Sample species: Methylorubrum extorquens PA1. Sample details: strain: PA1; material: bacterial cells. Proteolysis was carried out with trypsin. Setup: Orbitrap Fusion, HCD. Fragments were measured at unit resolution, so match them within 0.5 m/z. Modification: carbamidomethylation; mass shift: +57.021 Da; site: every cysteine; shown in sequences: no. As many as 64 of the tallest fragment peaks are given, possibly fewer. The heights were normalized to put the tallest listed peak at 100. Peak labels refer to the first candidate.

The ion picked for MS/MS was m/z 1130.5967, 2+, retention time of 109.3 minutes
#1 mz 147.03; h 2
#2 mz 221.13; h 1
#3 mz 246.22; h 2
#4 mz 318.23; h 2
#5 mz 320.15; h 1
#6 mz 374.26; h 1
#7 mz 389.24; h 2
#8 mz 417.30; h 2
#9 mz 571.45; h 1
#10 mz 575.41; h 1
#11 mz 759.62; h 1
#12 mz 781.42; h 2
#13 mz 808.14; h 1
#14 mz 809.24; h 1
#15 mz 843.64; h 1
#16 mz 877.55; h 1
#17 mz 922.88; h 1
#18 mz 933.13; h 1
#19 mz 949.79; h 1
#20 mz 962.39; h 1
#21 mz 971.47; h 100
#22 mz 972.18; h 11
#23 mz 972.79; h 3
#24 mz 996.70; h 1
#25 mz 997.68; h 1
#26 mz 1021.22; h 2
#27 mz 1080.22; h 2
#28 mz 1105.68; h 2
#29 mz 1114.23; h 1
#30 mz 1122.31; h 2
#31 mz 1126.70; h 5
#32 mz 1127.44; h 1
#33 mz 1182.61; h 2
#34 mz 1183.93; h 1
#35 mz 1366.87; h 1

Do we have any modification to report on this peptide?
No, none.

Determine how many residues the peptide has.
The peptide has 22 residues.

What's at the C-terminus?
Lysine [K].

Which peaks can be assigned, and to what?
221.13: b2+, 246.22: y2+, 374.26: y4+, 389.24: a4+, 417.30: b4+, 971.47: y19++

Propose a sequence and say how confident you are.
YGVPPGPLLAIWGMETGFGAVK
How sure: confident, 99%
Other contenders: -

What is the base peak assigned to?
The ion at m/z 971.47 is y19++, corresponding to the last 19 residues (PPGPLLAIWGMETGFGAVK), charge 2+.

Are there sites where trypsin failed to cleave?
No missed cleavages.

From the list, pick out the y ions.
y2, y4 and y19.

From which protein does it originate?
Putative lytic murein transglycosylase (TK0001_5122, A0A2N9AWJ9), residues 117 to 138; it is shared, with other genes numbering 2.